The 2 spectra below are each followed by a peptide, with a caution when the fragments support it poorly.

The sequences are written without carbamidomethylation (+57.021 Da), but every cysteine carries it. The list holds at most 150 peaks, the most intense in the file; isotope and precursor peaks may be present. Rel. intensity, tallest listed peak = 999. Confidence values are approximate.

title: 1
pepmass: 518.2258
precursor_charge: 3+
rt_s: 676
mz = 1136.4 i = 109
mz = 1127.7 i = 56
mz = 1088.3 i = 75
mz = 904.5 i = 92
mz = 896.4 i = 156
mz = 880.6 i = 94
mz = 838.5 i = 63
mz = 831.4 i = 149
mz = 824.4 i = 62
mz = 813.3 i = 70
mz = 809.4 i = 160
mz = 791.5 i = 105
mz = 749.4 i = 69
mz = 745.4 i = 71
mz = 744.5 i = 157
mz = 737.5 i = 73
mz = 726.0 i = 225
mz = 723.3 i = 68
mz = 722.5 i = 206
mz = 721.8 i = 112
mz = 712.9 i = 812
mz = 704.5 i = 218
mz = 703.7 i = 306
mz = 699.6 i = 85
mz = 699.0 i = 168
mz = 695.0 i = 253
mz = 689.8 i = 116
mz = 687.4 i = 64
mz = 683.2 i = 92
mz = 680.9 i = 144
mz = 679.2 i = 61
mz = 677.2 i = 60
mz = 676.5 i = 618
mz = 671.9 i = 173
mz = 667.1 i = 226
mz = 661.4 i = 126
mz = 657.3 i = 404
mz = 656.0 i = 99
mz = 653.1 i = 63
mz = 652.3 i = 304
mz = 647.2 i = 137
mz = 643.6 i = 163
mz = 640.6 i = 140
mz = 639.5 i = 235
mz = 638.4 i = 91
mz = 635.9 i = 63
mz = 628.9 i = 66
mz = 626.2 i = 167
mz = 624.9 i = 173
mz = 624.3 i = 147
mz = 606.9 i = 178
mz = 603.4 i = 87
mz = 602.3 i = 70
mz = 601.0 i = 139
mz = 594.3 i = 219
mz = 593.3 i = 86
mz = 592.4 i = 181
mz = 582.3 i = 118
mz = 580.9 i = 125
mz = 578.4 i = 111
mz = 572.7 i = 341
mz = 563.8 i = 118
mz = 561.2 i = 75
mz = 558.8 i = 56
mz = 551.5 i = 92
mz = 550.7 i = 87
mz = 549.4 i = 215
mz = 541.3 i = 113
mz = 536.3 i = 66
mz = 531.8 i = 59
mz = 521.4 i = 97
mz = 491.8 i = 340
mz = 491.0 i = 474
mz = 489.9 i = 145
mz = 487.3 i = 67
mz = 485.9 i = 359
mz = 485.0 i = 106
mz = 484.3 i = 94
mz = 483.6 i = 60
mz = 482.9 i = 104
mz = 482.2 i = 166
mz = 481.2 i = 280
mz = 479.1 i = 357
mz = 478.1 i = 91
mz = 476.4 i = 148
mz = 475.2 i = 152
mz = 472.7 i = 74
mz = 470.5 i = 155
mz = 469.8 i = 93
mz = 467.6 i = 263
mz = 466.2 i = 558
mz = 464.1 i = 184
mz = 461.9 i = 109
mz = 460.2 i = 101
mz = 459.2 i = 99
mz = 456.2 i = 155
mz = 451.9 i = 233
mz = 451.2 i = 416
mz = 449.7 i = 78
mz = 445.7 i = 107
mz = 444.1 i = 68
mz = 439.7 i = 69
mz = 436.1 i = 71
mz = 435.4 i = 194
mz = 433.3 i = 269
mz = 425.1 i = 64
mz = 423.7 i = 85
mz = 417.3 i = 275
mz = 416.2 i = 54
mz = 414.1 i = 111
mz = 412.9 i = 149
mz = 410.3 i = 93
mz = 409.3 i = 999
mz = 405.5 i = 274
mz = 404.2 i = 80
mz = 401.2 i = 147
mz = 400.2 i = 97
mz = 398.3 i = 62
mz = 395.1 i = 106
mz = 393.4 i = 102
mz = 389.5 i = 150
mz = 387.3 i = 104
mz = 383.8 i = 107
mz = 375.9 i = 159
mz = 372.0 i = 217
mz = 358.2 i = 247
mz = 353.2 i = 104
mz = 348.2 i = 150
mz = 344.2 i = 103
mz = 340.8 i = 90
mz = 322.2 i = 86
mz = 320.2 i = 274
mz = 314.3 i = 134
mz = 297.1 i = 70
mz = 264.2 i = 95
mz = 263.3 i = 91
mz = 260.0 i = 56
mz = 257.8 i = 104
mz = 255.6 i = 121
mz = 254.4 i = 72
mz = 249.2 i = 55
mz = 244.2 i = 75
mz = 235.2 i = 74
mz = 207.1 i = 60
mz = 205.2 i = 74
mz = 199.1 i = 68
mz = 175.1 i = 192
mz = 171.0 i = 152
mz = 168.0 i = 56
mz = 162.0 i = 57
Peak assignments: 175.1 is y1+; 205.2 is y3++; 405.5 is b6++; 409.3 is y3+; 410.3 is y3+ iso1; 417.3 is b3+; 572.7 is b9++; 657.3 is y5+; 689.8 is b11++; 712.9 is y11++; 809.4 is b6+; 831.4 is y7+; 896.4 is b7+; 1136.4 is y9+
Candidates: {"KCQSW[Dioxidation]SSM[Oxidation]TPHR": "fairly high"}

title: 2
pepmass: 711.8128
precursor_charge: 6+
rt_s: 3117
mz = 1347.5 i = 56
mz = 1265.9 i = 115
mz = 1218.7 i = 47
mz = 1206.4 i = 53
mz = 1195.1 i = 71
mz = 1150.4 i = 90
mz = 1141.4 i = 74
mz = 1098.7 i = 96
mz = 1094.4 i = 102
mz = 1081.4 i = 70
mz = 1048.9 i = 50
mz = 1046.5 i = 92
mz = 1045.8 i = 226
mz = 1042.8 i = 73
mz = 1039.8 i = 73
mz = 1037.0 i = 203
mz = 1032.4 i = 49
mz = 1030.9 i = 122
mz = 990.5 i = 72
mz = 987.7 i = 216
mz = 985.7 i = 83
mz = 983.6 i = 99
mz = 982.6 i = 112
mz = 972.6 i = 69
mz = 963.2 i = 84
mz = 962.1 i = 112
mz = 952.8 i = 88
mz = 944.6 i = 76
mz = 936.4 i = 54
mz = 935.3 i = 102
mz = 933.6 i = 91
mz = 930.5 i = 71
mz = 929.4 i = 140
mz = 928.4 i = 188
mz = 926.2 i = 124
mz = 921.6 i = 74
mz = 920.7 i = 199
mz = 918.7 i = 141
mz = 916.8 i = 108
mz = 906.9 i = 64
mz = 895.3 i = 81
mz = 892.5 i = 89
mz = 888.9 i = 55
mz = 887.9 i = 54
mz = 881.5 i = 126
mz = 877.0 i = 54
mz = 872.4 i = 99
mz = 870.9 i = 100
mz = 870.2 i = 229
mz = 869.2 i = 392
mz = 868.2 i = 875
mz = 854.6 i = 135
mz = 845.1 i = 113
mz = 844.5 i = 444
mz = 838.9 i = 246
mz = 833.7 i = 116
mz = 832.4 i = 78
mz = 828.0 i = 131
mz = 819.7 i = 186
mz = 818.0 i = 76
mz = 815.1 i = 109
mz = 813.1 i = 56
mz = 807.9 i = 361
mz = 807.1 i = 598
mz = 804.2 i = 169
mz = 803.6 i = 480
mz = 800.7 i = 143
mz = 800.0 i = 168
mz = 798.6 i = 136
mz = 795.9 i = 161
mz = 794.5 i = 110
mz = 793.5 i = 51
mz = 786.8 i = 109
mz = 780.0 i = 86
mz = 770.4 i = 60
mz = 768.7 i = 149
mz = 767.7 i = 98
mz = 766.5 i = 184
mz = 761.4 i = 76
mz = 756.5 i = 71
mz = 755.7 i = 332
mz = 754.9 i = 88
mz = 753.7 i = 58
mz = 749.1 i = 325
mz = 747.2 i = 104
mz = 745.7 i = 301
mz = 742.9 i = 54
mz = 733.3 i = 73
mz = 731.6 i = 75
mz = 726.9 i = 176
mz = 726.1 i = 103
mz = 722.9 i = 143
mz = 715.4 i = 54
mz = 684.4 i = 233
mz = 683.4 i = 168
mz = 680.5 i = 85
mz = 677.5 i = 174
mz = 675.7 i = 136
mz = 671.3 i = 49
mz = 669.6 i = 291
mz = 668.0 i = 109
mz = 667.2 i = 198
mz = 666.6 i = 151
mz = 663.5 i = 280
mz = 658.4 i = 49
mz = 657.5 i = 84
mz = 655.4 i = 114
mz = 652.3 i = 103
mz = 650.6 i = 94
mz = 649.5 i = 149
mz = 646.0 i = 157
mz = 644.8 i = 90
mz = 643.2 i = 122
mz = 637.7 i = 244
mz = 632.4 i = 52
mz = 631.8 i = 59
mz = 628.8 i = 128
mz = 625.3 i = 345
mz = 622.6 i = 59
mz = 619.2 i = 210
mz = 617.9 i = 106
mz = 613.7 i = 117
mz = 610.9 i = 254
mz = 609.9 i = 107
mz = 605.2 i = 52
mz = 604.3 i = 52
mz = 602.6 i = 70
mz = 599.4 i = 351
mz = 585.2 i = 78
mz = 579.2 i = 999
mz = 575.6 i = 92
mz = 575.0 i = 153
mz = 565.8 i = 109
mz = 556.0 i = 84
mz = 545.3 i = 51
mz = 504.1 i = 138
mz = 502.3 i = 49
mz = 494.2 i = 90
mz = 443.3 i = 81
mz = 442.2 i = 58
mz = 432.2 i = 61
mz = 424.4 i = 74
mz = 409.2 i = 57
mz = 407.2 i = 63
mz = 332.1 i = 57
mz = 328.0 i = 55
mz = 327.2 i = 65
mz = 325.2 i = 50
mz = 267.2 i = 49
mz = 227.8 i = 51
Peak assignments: 332.1 is b3+; 432.2 is y3+; 745.7 is y6+; 749.1 is b14++; 755.7 is y12++; 844.5 is b22+++; 868.2 is y14++; 982.6 is y16++; 1045.8 is b18++; 1265.9 is b22++
Candidates: {"FSPATHPSEGLEENYCRNPDNDPQGPWCYTTDPEKR selected as M+1": "low"}

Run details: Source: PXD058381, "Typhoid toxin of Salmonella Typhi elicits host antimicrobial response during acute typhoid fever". organism=Homo sapiens. Digestion was done with trypsin. The peptide ions were fragmented by CID; the mass spectrometer was LTQ Orbitrap Elite. The fragment scans are low resolution (about ±0.5 m/z).